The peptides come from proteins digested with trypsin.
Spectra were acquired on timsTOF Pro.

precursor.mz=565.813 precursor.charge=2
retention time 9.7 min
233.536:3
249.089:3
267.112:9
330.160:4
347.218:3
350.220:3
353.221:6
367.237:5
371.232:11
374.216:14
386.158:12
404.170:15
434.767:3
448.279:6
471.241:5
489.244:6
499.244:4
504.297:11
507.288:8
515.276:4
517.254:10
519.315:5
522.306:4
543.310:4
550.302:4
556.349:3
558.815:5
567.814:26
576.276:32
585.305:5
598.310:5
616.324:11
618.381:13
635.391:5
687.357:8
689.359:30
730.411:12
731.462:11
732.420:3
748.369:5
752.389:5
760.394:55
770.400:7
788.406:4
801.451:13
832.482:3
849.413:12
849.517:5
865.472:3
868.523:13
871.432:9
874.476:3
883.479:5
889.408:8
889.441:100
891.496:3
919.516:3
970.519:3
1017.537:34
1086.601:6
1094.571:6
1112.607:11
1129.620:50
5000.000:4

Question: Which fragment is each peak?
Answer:
* 374.216 = y_3
* 489.244 = y_4
* 576.276 = y_5
* 689.359 = y_6
* 760.394 = y_7
* 889.441 = y_8
* 1017.537 = y_9
* 371.232 = b_3
* 871.432 = y_8-H2O
* 353.221 = b_3-H2O

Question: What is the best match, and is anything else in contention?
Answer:
* LKEAISDAQR (0.99)

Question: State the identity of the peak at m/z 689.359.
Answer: mz=689.359; ion=y_6; description=the last 6 residues (ISDAQR), charge 1+

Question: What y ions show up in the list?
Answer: y3, y4, y5, y6, y7, y8 and y9.

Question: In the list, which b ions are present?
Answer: b3.